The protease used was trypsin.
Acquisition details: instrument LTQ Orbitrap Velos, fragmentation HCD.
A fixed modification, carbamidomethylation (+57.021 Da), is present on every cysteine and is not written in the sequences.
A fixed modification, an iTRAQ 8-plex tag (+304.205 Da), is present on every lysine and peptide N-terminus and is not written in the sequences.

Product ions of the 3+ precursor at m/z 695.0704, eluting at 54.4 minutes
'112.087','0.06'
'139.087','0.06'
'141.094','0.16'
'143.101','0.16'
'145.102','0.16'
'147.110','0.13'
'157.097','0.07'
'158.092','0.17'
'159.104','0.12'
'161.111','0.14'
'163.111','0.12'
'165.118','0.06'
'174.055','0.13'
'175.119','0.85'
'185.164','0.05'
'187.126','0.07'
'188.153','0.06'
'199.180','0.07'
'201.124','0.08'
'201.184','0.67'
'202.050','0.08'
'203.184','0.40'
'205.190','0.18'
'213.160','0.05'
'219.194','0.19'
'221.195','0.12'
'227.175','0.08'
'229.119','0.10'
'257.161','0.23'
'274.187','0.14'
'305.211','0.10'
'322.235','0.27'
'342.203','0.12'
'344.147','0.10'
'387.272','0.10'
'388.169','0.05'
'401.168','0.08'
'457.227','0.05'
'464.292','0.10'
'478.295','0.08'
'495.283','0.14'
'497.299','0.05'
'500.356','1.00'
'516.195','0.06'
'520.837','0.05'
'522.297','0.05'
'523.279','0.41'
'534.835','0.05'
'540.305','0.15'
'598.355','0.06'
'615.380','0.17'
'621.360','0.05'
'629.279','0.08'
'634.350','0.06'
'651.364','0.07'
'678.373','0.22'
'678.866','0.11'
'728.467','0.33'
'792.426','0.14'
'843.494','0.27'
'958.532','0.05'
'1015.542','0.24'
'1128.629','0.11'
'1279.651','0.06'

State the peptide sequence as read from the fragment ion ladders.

Charge 3+ and m/z 695.0704 put the neutral mass of the precursor at 2082.189 Da.

y series, C-terminal end first, starting from the mass of water plus a proton (19.018):
y1 175.119: +156.101 = R
y2 274.187: +99.068 = V
y3 387.272: +113.085 = L/I
y4 500.356: +113.084 = L/I
y5 615.380: +115.024 = D
y6 728.467: +113.087 = L/I
y7 843.494: +115.027 = D
y9 1015.542: +172.048 = possibly D + G
y10 1128.629: +113.087 = L/I
From the end of the y ladder to the whole peptide (MH+): 954.57 = an open gap

That gives (954.57 Da)L(172.048 Da)DLDLLVR; these steps do not settle the rest. L is written for L/I.

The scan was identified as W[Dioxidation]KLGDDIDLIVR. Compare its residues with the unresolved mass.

The gap of 954.57 is [iTRAQ8plex]-W[Dioxidation]K[iTRAQ8plex], calculated 954.575.
The gap of 172.048 is GD, calculated 172.048.
Whole peptide: calculated 2082.193 Da, measured 2082.189.

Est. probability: 90%
Annotated peaks:
500.356 y(4)
175.119 y(1)
523.279 b(1)
728.467 y(6)
843.494 y(7)
1015.542 y(9)
257.161 y(2)-NH3
678.373 b(6) 2+
615.380 y(5)
158.092 y(1)-NH3
792.426 b(8) 2+
495.283 a(1)
274.187 y(2)
342.203 internal-IDL
1128.629 y(10)
678.866 b(6) 2+ 13C
344.147 internal-DDI
305.211 whole tag
229.119 internal-DI
387.272 y(3)
401.168 internal-LGDD
201.124 internal-DI-CO
227.175 internal-LI
478.295 b(2) 2+
199.180 internal-LI-CO
112.087 immonium R-NH3
598.355 y(5)-NH3
213.160 internal-IV
457.227 internal-DIDL
185.164 internal-IV-CO
534.835 b(3) 2+